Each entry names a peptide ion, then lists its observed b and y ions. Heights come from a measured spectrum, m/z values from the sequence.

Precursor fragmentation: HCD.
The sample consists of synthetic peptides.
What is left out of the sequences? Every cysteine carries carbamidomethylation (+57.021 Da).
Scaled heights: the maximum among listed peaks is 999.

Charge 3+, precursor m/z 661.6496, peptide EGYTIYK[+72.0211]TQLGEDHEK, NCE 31
147.1128	560	y1+
187.0713	181	b2+
207.1108	14	y3++
264.6243	32	y4++
276.1554	216	y2+
329.1456	30	y5++
350.1347	93	b3+
357.6563	86	y6++
413.2143	465	y3+
414.1983	154	y7++
451.1823	73	b4+
478.2276	6	y8++
528.2413	434	y4+
528.7515	38	y9++
564.2664	172	b5+
628.8095	320	y10++
657.2839	29	y5+
710.3412	819	y11++
714.3053	999	y6+
727.3297	8	b6+
766.8832	115	y12++
817.4070	13	y13++
827.3893	540	y7+
927.4458	31	b7+
927.4494	31	y15++
955.4479	222	y8+
1056.4956	799	y9+
1256.6117	292	y10+
1419.6750	23	y11+

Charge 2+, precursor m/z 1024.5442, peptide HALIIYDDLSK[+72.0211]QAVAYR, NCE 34
175.1190	188	y1+
209.1033	999	b2+
322.1874	594	b3+
409.2194	101	y3+
435.2714	380	b4+
508.2878	32	y4+
548.3555	102	b5+
579.3250	46	y5+
707.3835	57	y6+
907.4996	53	y7+
994.5316	80	y8+
1107.6157	175	y9+
1222.6426	131	y10+
1337.6696	167	y11+
1500.7329	229	y12+
1613.8170	191	y13+
1726.9010	57	y14+

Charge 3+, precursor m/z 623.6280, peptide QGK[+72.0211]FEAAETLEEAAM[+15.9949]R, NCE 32
175.1190	599	y1+
186.0873	82	b2+
232.6179	78	y4++
267.1396	12	b4++
322.1544	80	y2+
331.6609	36	b5++
367.1794	115	b6++
386.2034	148	b3+
393.1915	509	y3+
402.6980	108	b7++
418.2025	67	y7++
464.2286	791	y4+
517.7431	101	b9++
533.2477	13	y9++
533.2719	259	b4+
593.2712	811	y5+
604.2848	66	y11++
662.3144	313	b5+
722.3138	999	y6+
733.3515	499	b6+
804.3887	326	b7+
835.3978	474	y7+
933.4312	119	b8+
936.4455	192	y8+
1034.4789	98	b9+

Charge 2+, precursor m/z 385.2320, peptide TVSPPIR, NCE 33
175.1190	181	y1+
201.1234	191	b2+
241.6579	113	y4++
285.1739	5	y5++
288.1554	18	b3+
288.2030	21	y2+
385.2082	3	b4+
385.2558	322	y3+
482.3085	290	y4+
569.3406	999	y5+
668.4090	27	y6+

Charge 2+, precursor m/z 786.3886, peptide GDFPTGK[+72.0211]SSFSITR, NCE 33
173.0557	40	b2+
175.1190	110	y1+
276.1666	125	y2+
320.1241	74	b3+
388.1847	6	b7++
389.2507	60	y3+
417.1768	27	b4+
476.2827	161	y4+
499.2693	19	y8++
518.2245	14	b5+
527.7800	8	y9++
575.2460	7	b6+
578.3038	47	y10++
623.3511	126	y5+
626.8303	817	y11++
700.3644	153	y12++
710.3832	310	y6+
775.3621	27	b7+
797.4152	999	y7+
862.3941	19	b8+
997.5313	253	y8+
1054.5527	939	y9+
1155.6005	706	y10+
1252.6532	708	y11+
1399.7216	13	y12+

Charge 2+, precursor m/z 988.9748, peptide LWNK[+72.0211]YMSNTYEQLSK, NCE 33
147.1128	348	y1+
234.1448	336	y2+
300.1707	999	b2+
347.2289	298	y3+
414.2136	295	b3+
475.2875	397	y4+
604.3301	304	y5+
614.3297	237	b4+
767.3934	258	y6+
1069.5160	647	y9+
1200.5565	752	y10+
1363.6199	636	y11+
1677.7788	269	y13+